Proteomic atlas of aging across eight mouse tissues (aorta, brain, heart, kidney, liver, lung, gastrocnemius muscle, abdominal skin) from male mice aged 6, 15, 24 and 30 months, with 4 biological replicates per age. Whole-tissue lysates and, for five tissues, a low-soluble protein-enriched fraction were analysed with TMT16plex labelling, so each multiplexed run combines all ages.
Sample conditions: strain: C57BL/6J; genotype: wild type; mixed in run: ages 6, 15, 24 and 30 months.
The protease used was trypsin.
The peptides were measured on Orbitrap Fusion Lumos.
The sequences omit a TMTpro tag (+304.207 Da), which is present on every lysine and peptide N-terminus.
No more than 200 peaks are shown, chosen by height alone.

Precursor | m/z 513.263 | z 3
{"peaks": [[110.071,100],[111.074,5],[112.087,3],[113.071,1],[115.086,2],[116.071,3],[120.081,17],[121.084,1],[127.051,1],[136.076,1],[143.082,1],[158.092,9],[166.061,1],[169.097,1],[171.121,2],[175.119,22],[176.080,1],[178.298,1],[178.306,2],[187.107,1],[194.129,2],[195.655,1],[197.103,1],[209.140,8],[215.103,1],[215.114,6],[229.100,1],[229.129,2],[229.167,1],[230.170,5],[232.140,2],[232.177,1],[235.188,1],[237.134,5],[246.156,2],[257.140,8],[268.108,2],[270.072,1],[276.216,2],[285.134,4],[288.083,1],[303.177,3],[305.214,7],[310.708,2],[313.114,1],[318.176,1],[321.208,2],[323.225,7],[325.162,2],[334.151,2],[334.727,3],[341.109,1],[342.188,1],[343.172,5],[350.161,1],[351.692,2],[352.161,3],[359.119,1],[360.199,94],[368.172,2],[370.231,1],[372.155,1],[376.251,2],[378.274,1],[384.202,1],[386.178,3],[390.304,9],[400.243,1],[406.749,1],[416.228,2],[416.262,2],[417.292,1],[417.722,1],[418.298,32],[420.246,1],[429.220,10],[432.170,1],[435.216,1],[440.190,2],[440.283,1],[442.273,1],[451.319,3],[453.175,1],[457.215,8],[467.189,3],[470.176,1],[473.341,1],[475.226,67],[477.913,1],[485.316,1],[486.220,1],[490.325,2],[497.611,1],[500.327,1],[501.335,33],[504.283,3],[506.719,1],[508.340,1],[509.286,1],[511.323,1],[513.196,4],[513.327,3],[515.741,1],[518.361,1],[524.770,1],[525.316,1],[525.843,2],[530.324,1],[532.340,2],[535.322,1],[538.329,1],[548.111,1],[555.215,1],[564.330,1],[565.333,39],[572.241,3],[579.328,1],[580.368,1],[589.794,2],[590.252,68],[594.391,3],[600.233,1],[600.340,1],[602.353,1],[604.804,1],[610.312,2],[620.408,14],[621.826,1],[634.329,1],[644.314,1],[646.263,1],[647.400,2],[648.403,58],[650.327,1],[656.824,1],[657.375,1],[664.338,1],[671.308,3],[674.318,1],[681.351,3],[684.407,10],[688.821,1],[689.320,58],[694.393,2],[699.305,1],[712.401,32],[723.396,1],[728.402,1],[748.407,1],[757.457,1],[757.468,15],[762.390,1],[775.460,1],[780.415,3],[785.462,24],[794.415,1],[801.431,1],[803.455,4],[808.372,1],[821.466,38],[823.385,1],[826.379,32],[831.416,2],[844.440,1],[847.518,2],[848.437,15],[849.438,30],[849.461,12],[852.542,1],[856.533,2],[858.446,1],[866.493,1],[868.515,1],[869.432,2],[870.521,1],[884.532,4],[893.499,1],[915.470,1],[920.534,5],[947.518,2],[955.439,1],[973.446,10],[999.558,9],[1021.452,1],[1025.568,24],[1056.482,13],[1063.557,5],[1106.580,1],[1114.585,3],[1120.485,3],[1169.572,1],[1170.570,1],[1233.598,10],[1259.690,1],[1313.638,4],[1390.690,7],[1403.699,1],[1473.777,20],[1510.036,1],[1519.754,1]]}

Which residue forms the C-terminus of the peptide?
R = arginine.

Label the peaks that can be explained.
imm H at 110.071, y4 at 360.199, y6 at 590.252, y5 at 475.226, b3-CH4SO at 648.403, y7 at 689.320, b2 at 565.333, a4 at 821.466, b2-CH4SO at 501.335, y8 at 826.379, b3 at 712.401, b1 at 418.298, b4-CH4SO at 785.462, y1 at 175.119, imm F at 120.081, y10-CH4SO at 1056.482, b4 at 849.461, y9 at 973.446, a3 at 684.407, b6-CH4SO at 999.558, a1 at 390.304, y1-NH3 at 158.092, int FH-CO at 257.140, int HV-CO at 209.140, whole tag at 305.214, y2-NH3 at 215.114, b6 at 1063.557, y4-NH3 at 343.172, imm H isotope at 111.074, int HV at 237.134, int FH at 285.134, b5-CH4SO at 884.532, int HVD at 352.161, y6-H2O at 572.241, y10 at 1120.485, y7-H2O at 671.308, imm R-NH3 at 112.087, b7-CH4SO at 1114.585, int HVDN(+0.98) at 467.189, y3 at 303.177, y2 at 232.140, b4-H2O 2+ at 416.228, b7 2+ at 589.794, b3-H2O at 694.393, int FHV at 384.202, int DN(+0.98)GA at 359.119, y9-H2O at 955.439, int DN(+0.98)G at 288.083, int VD-CO at 187.107, imm F isotope at 121.084, y8-H2O at 808.372, int VD at 215.103, y4-H2O at 342.188, int M(+15.99)FH at 432.170

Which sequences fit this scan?
LM(+15.99)FHVDN(+0.98)GAGR [99%]

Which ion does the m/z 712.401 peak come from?
Ion: b3. m/z: 712.401. Corresponds to the first 3 residues (LMF), charge 1+.

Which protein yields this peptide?
Laminin subunit alpha-2 (Lama2, Q60675), residues 2993 to 3003.

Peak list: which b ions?
b1, b2, b3, b4, b6 and b7.

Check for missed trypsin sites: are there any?
No site was missed.